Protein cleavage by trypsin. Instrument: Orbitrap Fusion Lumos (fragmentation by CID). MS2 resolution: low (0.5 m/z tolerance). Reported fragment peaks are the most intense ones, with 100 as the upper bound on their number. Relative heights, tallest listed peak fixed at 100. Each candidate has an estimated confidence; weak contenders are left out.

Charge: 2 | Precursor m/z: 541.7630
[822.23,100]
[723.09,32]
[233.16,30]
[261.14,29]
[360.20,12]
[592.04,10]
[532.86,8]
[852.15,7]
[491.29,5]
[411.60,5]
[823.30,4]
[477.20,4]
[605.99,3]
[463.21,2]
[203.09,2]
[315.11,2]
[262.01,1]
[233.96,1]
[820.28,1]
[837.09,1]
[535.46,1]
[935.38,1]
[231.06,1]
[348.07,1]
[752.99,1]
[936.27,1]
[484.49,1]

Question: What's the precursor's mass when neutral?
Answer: Taking the proton mass 1.00728 off the m/z and then multiplying by 2 gives 1081.511 Da.

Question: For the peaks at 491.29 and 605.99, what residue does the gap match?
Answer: The difference is 114.70, which corresponds to aspartate (D), residue mass 115.03.

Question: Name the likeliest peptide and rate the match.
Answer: FIVMDENSK - 99%

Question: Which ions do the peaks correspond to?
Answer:
a2 233.16
b2 261.14
y3 348.07
b3 360.20
y7++ 411.60
a4 463.21
y4 477.20
b4 491.29
p-H2O++ 532.86
y5 592.04
b5 605.99
y6 723.09
y7 822.23
y7 M+1 823.30

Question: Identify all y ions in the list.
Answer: y3, y4, y5, y6 and y7.

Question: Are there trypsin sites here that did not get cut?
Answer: No.

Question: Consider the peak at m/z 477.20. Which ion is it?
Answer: Ion: y4. m/z: 477.20. Corresponds to the last 4 residues (ENSK), charge 1+.

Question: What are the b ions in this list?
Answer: b2, b3, b4 and b5.